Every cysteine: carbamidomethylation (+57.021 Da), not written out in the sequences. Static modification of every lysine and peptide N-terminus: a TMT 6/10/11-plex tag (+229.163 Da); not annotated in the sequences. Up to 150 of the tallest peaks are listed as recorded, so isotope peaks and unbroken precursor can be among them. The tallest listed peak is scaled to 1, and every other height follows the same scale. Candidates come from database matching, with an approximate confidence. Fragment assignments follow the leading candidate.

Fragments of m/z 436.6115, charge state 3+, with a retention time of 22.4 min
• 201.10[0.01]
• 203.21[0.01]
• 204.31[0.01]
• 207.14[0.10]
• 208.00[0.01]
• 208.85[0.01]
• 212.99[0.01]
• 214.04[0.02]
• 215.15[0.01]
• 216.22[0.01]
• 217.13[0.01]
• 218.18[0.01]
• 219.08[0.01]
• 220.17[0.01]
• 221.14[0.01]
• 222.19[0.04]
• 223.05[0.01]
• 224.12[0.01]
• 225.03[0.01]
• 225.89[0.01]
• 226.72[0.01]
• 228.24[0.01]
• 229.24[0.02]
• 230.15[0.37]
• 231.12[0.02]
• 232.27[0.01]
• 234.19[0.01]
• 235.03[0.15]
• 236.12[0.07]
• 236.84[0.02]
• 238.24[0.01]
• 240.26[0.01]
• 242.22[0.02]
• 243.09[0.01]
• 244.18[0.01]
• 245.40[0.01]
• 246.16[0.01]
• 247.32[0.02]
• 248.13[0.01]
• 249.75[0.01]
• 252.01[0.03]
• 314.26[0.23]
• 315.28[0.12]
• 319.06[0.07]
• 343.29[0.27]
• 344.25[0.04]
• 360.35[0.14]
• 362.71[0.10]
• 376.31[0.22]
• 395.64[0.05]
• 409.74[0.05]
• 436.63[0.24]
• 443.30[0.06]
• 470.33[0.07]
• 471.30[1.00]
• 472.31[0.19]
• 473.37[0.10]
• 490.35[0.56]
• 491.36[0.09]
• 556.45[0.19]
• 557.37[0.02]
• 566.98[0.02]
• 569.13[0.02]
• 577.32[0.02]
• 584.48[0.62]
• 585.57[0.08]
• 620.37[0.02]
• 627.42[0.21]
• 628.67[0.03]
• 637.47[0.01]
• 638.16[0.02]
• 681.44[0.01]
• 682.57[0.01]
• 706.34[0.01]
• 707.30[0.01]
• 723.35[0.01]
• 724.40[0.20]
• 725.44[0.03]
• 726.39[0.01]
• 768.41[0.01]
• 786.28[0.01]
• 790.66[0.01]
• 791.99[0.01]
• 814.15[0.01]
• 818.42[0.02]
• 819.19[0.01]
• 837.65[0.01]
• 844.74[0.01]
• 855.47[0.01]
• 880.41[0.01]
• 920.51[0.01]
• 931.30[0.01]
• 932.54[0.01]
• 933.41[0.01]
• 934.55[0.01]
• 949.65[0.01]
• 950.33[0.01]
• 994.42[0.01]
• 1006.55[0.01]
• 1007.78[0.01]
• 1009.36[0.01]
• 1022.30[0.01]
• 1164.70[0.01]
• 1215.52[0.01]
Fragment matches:
314.26,y3²⁺
343.29,b1
362.71,y4²⁺
376.31,y1
409.74,b5²⁺
443.30,a2
471.30,b2
490.35,y2
491.36,y2+i
556.45,a3
584.48,b3
585.57,b3+i
627.42,y3
724.40,y4
725.44,y4+i
First choice: IQIPHNK
ID confidence: 99%
Share of listed intensity explained: 63% | Bond coverage: 6 of 6 | Species: Mus musculus | Residues whose order the peaks leave open: none

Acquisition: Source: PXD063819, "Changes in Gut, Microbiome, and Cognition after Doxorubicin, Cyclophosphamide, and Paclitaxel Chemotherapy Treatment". Species of origin: Mus musculus. Digested with trypsin. Instrument used: Orbitrap Eclipse. Fragment m/z values are accurate only to about 0.5.